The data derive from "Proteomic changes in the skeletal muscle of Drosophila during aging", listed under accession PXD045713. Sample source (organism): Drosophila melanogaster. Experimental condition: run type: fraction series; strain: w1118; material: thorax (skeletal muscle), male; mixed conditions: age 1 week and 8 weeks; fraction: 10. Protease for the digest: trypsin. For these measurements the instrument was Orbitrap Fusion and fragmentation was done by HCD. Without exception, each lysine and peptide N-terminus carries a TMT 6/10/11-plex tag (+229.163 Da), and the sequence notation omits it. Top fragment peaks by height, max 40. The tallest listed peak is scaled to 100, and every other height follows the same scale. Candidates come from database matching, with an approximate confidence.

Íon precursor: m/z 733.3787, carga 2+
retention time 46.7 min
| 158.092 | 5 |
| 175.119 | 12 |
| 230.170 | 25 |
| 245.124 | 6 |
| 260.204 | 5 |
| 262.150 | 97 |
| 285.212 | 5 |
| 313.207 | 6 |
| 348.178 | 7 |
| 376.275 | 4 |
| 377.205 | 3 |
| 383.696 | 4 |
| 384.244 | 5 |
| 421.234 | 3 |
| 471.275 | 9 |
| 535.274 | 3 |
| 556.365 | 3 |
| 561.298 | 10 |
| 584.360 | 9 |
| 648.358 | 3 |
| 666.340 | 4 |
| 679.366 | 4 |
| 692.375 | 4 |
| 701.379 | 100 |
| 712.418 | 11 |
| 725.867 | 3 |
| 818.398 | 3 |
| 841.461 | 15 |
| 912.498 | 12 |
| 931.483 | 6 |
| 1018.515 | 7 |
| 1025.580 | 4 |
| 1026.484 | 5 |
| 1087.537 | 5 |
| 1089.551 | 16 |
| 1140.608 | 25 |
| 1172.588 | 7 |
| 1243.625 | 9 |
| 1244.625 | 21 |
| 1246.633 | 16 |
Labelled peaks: 158.092 y1-NH3 | 175.119 y1 | 230.170 whole tag | 245.124 y2-NH3 | 262.150 y2 | 377.205 b1 | 384.244 b2-CH4SO | 471.275 b3-CH4SO | 535.274 b3 | 561.298 y5 | 584.360 b4-CH4SO | 648.358 b4 | 701.379 parent-CH4SO^2 | 712.418 b5-CH4SO | 818.398 y7 | 841.461 b6-CH4SO | 912.498 b7-CH4SO | 931.483 y8 | 1018.515 y9 | 1025.580 b8-CH4SO | 1089.551 y10 | 1140.608 b9-CH4SO
Assignment: M[+15.9949]ASLQEALDSR - 0.99
Modified residues: oxidation on M1
Elemental formula: C57[13C]4H105N16[15N]O22S
Share of listed intensity explained: 77%
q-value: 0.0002
Measured neutral mass: 1464.743 Da